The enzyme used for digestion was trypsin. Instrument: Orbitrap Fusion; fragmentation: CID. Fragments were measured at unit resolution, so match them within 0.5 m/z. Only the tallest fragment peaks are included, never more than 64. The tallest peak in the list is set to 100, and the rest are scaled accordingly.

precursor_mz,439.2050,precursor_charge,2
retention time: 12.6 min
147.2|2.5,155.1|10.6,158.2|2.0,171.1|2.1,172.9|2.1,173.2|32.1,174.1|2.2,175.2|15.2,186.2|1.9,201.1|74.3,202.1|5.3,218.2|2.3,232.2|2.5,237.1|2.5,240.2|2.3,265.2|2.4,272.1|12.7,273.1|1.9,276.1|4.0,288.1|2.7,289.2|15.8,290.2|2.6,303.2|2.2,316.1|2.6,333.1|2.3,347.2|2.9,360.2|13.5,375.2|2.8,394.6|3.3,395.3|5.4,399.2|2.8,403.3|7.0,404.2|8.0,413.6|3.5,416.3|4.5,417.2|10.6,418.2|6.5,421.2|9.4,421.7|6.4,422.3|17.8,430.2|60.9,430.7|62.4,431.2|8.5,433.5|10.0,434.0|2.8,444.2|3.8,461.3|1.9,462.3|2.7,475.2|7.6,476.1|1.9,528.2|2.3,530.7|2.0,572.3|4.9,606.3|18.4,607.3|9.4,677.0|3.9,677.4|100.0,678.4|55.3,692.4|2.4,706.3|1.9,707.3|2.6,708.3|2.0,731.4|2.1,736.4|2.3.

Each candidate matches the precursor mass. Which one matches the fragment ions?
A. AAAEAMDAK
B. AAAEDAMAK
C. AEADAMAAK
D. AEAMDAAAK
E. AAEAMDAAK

Candidate D, AEAMDAAAK. Matches (b and y ions) = 6 for A, 5 for B, 10 for C, 12 for D and 9 for E.

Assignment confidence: secure, 99%
Fragment matches:
- 147.2: y1
- 173.2: a2
- 201.1: b2
- 218.2: y2
- 272.1: b3
- 289.2: y3
- 360.2: y4
- 375.2: a4
- 403.3: b4
- 430.2: p-H2O++
- 475.2: y5
- 476.1: y5 13C
- 606.3: y6
- 607.3: y6 13C
- 677.4: y7
- 678.4: y7 13C
- 731.4: b8